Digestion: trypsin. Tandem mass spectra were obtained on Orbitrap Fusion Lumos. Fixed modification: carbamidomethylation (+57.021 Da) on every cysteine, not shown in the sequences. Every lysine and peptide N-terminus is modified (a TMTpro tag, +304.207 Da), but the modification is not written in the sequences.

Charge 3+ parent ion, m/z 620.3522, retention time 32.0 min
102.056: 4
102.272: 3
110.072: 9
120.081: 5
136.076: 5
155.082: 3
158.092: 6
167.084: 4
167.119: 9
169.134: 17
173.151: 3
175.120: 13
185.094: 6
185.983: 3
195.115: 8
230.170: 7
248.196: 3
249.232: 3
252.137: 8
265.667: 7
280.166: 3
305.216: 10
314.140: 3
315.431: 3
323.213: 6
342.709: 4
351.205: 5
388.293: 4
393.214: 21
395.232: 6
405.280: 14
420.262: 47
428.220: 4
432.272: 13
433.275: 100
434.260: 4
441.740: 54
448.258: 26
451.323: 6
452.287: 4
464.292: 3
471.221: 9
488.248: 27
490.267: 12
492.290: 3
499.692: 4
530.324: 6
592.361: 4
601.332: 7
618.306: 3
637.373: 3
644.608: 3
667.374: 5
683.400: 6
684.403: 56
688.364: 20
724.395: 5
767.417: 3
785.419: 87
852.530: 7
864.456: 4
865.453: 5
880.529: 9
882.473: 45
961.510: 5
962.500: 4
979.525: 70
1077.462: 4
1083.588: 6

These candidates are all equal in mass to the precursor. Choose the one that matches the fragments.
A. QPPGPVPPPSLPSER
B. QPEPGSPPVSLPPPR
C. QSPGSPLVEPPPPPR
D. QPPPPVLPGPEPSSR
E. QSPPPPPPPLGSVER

Result: A, QPPGPVPPPSLPSER. A count of matched b and y ions gives 14 for A, 3 for B, 2 for C, 3 for D and 3 for E.

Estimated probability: 0.99
Peak identities: 175.12 y1; 488.25 y4; 601.33 y5; 688.36 y6; 785.42 y7; 393.21 y7^2; 882.47 y8; 441.74 y8^2; 979.53 y9; 490.27 y9^2; 433.28 b1; 530.32 b2; 684.40 b4; 880.53 b6; 158.09 y1-17; 471.22 y4-17; 864.46 y8-18; 865.45 y8-17; 961.51 y9-18; 962.50 y9-17; 667.37 b4-17; 405.28 a1; 852.53 a6; 155.08 internal-PG; 167.08 internal-PS-18; 167.12 internal-PP-28; 185.09 internal-PS; 195.12 internal-PP; 252.14 internal-PPG; 351.21 internal-PGPV; 395.23 internal-PPSL; 448.26 internal-PPGPV; 102.06 imm. E; 305.22 intact tag